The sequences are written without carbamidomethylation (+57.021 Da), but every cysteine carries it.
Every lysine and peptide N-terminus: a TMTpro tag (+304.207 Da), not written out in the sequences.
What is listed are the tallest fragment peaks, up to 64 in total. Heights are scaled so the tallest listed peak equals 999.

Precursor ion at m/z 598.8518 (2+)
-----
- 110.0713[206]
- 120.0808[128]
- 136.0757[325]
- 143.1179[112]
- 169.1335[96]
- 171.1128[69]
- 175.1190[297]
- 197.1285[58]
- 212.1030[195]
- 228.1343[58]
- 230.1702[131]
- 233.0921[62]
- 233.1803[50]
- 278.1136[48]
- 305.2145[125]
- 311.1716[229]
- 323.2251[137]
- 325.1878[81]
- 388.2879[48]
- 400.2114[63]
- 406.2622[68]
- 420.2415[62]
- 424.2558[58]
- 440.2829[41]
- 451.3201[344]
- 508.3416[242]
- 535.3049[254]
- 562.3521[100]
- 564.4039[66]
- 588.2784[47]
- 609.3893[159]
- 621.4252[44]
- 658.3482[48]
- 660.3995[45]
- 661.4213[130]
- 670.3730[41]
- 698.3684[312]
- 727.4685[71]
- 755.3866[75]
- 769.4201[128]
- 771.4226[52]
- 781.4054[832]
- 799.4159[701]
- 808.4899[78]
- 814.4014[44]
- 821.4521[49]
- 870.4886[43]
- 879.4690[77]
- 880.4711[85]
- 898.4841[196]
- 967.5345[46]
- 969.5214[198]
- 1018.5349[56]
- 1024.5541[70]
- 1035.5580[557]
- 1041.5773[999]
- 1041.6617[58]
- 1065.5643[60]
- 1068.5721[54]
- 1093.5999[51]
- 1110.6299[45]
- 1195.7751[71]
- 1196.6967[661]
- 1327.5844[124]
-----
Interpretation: ASVVFVDR
Confidence: very likely, 90%
Modifications: only the fixed ones
Elemental formula: C48[13C]7H90N12[15N]2O15
Precursor error: +0.4 ppm
Intensity explained: 16%
Bond coverage: 5 of 7
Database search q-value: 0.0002
Order not fixed by the main ion series: S2-V3, V6-D7
Identified fragments: p (1196.6967), y1 (175.1190), b4 (661.4213), imm(F) (120.0808), whole tag (305.2145), b3 (562.3521), b5 (808.4899), y7 (821.4521)

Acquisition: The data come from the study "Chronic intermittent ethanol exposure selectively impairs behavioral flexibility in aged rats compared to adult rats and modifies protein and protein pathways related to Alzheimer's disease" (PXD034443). The biological material was derived from Rattus norvegicus. Experimental condition: material: hippocampus; time: young adult (8 weeks old at start); tmt mix: ethanol gavage and water gavage rats; fraction: 3. The protein sample was treated with trypsin for digestion. The mass spectrometer used for acquisition was Q Exactive HF.